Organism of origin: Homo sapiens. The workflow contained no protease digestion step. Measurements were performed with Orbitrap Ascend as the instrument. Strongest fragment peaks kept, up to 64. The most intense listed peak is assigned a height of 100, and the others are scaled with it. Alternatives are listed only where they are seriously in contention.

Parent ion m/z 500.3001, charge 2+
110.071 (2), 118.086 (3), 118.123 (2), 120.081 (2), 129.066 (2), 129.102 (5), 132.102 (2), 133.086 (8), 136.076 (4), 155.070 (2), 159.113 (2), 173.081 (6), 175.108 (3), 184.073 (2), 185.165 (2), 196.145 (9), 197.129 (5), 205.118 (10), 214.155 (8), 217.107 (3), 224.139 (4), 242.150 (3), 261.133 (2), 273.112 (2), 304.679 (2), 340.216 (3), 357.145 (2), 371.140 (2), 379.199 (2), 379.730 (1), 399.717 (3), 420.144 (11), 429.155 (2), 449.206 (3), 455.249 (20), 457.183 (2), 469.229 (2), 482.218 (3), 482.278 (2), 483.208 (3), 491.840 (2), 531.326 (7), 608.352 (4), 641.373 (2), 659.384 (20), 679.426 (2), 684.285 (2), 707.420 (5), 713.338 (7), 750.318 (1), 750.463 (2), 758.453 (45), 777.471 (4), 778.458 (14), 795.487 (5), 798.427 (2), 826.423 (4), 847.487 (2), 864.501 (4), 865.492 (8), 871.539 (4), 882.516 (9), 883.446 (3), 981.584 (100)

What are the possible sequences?
QLVQRVASV
Certainty: 99%

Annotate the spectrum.
y1: 118.09
y2: 205.12
y5: 531.33
y6: 659.38
y7: 758.45
y7++: 379.73
y8: 871.54
b2: 242.15
b7: 795.49
b8: 882.52
y6-H2O: 641.37
b2-H2O: 224.14
b5-NH3: 608.35
b5-NH3++: 304.68
b6-NH3: 707.42
b7-H2O: 777.47
b7-NH3: 778.46
b8-H2O: 864.50
b8-NH3: 865.49
a2: 214.16

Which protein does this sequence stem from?
Proteasome subunit alpha type-2 (PSMA2, P25787), residues 109 to 117.

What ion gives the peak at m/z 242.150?
It is b2 at m/z 242.150: the first 2 residues (QL), charge 1+.

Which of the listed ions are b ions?
b2, b7 and b8.

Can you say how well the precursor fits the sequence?
Expected m/z 500.3009; deviation -1.6 ppm.